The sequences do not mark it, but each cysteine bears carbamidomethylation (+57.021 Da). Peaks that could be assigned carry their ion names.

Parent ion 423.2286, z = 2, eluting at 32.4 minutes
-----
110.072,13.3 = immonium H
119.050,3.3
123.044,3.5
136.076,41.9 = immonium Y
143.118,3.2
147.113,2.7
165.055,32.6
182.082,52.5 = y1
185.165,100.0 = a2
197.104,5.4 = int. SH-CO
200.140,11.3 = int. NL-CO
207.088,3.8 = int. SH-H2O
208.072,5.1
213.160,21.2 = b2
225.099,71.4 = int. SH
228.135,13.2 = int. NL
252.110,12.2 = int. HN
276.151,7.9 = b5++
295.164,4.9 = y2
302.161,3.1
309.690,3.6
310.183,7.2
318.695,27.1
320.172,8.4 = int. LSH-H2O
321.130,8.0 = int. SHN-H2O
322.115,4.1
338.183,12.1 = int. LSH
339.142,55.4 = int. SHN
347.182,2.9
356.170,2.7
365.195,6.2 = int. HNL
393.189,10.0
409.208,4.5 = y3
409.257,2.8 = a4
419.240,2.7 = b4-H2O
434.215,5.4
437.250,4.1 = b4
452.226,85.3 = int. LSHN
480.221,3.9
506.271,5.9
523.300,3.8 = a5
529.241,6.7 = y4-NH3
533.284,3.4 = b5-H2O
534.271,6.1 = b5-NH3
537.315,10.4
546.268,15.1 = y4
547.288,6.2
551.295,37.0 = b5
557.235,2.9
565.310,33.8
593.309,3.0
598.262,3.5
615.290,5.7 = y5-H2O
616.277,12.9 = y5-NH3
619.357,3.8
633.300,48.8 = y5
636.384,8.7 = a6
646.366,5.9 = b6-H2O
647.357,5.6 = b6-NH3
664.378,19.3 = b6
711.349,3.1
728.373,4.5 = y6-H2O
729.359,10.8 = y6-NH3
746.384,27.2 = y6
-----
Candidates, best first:
1) VLSHNLY [firm]
PTMs: none | Chemical formula: C39H60N10O11 | Monoisotopic mass: 844.4443 Da | Error: -2.0 ppm | Explained intensity: 80% | Taxon: Homo sapiens | Order not fixed by the main ion series: none

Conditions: The material is from Homo sapiens. MS2 fragmentation method: HCD.